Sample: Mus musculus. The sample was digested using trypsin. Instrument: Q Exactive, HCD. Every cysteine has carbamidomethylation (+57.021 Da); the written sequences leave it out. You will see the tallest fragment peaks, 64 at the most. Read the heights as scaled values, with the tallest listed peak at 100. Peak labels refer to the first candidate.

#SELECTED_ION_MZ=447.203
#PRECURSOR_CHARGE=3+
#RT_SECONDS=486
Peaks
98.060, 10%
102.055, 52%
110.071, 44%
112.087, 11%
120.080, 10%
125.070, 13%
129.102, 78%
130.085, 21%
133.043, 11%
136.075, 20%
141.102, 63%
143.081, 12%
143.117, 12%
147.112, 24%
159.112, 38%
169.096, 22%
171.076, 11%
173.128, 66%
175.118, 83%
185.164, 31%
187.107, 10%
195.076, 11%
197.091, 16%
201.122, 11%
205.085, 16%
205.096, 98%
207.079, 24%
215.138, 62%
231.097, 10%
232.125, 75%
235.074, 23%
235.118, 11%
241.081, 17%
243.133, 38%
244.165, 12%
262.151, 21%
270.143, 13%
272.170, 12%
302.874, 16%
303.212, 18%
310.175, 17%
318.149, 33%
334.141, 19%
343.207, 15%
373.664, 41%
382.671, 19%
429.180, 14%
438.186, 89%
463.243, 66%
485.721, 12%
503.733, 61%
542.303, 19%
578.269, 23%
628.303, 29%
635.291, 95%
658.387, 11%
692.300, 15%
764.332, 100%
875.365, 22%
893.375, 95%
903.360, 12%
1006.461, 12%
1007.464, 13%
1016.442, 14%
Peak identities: 175.118 is y1, 303.212 is y2, 463.243 is y3, 232.125 is y3++, 578.269 is y4, 635.291 is y5, 318.149 is y5++, 764.332 is y6, 382.671 is y6++, 893.375 is y7, 1006.461 is y8, 503.733 is y8++, 235.074 is b2, 334.141 is b3, 373.664 is y6-H2O++, 875.365 is y7-H2O, 438.186 is y7-H2O++, 171.076 is b2-CH4SO, 270.143 is b3-CH4SO, 207.079 is a2, 159.112 is int(SV-CO), 169.096 is int(SV-H2O), 187.107 is int(SV), 215.138 is int(IE-CO), 243.133 is int(IE), 102.055 is immonium E, 112.087 is immonium R-NH3, 133.043 is immonium C(cam), 1007.464 is y8 13C
Sequences that fit: {"M(ox)SVIEEGDCKR": "99%"}
Molecular formula: C52H90N16O21S2